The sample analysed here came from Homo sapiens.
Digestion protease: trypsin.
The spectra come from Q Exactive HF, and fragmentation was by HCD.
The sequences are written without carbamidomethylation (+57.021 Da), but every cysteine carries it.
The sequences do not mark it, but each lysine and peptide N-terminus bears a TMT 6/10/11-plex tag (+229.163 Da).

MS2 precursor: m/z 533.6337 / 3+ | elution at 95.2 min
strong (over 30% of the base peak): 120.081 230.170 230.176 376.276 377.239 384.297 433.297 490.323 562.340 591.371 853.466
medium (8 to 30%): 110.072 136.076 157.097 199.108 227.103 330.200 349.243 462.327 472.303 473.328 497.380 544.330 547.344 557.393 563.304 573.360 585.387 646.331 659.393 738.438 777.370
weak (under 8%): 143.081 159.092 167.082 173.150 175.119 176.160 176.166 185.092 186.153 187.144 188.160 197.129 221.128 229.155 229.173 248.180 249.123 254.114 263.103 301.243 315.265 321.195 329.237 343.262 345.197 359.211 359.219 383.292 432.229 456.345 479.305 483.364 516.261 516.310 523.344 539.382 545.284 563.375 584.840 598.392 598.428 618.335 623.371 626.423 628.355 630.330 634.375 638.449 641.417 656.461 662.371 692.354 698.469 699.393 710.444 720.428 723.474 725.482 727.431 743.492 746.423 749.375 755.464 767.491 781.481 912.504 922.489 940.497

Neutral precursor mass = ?
M = (m/z − 1.00728) × 3 = 1597.879 Da.

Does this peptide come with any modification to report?
Modifications to report: none.

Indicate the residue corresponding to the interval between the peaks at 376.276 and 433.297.
The distance between the peaks is 57.021, which fits the residue mass of glycine (G), 57.021.

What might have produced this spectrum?
  FLTFDSPEGK, 99%

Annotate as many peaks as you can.
376.28 y1; 433.30 y2; 562.34 y3; 659.39 y4; 330.20 y4(2+); 746.42 y5; 377.24 b1; 490.32 b2; 591.37 b3; 738.44 b4; 853.47 b5; 940.50 b6; 544.33 y3-H2O; 321.20 y4-H2O(2+); 573.36 b3-H2O; 720.43 b4-H2O; 922.49 b6-H2O; 349.24 a1; 462.33 a2; 563.38 a3; 710.44 a4; 912.50 a6; 157.10 int SP-CO; 167.08 int SP-H2O; 185.09 int SP; 199.11 int PE-CO; 221.13 int TF-CO; 227.10 int PE; 249.12 int TF; 263.10 int FD; 120.08 Imm-F; 230.17 cleaved tag

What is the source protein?
Threonine--tRNA ligase, mitochondrial (TARS2, Q9BW92), residues 119 to 128.

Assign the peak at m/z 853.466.
The peak at m/z 853.466 belongs to b5, i.e. the first 5 residues (FLTFD), charge 1+.

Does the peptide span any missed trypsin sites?
Missed cleavages: none.